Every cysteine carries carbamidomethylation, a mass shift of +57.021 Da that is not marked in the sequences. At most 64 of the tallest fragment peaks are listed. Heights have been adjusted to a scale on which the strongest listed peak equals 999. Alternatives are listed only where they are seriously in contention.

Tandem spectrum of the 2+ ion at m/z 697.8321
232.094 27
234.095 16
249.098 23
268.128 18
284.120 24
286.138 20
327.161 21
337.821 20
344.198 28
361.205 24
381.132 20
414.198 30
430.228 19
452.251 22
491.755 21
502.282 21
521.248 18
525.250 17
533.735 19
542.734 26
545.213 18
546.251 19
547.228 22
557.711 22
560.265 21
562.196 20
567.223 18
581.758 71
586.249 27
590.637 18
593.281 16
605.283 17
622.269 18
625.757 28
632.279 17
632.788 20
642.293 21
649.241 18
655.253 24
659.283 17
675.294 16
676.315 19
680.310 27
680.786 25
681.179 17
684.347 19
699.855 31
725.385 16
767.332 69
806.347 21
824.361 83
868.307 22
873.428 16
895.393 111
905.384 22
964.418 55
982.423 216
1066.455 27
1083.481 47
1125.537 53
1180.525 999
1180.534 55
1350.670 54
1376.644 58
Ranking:
* LTPTSAGSSSTEEK: 0.99
Formula: C56H95N15O26
Calculated monoisotopic mass: 1393.6573 Da
Precursor mass error: -5.5 ppm
Intensity explained: 32%
Cleavages seen: 8 of 13
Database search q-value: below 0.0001
Measured neutral mass: 1393.650 Da
Fragment annotation: 232.094: internal-GSS, 268.128: internal-PTS-H2O, 286.138: internal-PTS, 414.198: internal-PTSAG, 533.735: y11-NH3²⁺, 581.758: y12-H2O²⁺, 593.281: y5, 632.279: y13-H2O²⁺, 632.788: y13-NH3²⁺, 680.310: y6, 767.332: y7, 806.347: y8-H2O, 824.361: y8, 895.393: y9, 964.418: y10-H2O, 982.423: y10, 1066.455: y11-NH3, 1083.481: y11, 1180.534: y12

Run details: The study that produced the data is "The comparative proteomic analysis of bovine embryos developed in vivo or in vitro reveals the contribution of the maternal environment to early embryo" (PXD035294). Derived from Bos taurus. Cleavage enzyme: trypsin. Recorded on timsTOF.